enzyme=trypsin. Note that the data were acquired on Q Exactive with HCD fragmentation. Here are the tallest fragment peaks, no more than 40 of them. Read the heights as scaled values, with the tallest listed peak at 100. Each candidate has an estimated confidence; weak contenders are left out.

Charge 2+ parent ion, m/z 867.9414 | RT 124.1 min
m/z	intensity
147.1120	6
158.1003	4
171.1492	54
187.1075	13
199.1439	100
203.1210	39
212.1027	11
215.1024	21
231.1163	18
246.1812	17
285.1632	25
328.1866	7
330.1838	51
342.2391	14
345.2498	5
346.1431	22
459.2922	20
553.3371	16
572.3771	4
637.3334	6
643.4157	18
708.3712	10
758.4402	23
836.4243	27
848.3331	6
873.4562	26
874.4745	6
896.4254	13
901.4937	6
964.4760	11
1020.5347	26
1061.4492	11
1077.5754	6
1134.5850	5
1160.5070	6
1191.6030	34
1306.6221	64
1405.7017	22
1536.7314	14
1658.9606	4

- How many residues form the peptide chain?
  16 residues in total.

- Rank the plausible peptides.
  * VVMVN(+0.98)GNFDDALNVVK | almost certain

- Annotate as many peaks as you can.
  * 147.1120 = y(1)
* 171.1492 = a(2)
* 187.1075 = internal VN(+0.98)-28
* 199.1439 = b(2)
* 203.1210 = internal VM-28
* 215.1024 = internal VN(+0.98)
* 231.1163 = internal VM
* 246.1812 = y(2)
* 330.1838 = b(3)
* 345.2498 = y(3)
* 346.1431 = internal MVN(+0.98)
* 459.2922 = y(4)
* 572.3771 = y(5)
* 643.4157 = y(6)
* 758.4402 = y(7)
* 873.4562 = y(8)
* 1020.5347 = y(9)
* 1134.5850 = y(10)
* 1191.6030 = y(11)
* 1306.6221 = y(12)
* 1405.7017 = y(13)
* 1536.7314 = y(14)

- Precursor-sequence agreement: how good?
  With a calculated m/z of 867.9402, the error comes to +1.4 ppm.

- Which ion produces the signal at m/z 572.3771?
  The signal at m/z 572.3771 corresponds to y(5), namely the last 5 residues (LNVVK), charge 1+.